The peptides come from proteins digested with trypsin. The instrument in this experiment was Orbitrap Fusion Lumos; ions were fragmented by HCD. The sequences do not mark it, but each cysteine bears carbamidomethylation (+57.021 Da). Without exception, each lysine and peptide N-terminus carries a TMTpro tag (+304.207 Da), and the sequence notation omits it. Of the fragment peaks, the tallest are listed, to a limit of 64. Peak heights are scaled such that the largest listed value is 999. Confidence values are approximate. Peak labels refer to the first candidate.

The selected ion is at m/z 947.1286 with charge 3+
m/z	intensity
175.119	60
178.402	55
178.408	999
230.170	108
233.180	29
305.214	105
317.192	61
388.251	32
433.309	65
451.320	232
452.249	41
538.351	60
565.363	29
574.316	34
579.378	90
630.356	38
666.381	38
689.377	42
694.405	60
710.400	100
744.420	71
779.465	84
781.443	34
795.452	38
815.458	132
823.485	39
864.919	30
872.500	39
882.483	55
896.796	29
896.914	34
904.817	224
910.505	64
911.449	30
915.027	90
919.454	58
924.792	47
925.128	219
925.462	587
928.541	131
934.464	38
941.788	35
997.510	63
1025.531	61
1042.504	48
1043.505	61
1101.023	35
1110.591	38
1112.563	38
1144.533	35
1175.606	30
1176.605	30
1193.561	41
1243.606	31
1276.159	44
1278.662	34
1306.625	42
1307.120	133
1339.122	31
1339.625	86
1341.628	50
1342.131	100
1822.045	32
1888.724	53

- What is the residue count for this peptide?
  A total of 20 residues.

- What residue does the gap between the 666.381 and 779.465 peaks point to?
  A difference of 113.084 is observed; it matches leucine or isoleucine (L/I), residue mass 113.084.

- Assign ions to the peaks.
  451.320 (y(1) +K), 579.378 (y(3) +GA), 694.405 (y(4) +D), 795.452 (y(5) +T), 882.483 (y(6) +S), 997.510 (y(7) +D), 1110.591 (y(8) +L), 666.381 (b(3) +LM[+15.9949]T), 779.465 (b(4) +I), 910.505 (b(5) +M), 1025.531 (b(6) +D), 1112.563 (b(7) +S), 1243.606 (b(8) +M), 433.309 (y(1)-H2O), 1339.625 (b(9)-H2O), 305.214 (tag ion)

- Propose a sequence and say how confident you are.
  LM[+15.9949]TIMDSMNDQELDSTDGAK
Certainty: very high

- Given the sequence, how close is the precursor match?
  The calculated m/z equals 947.1267; accordingly, the error equals +2.0 ppm.

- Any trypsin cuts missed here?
  No missed cleavages.

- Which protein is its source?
  Signal recognition particle subunit SRP54 (SRP54, P61011), residues 375 to 394.

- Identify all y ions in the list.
  y1, y3, y4, y5, y6, y7 and y8.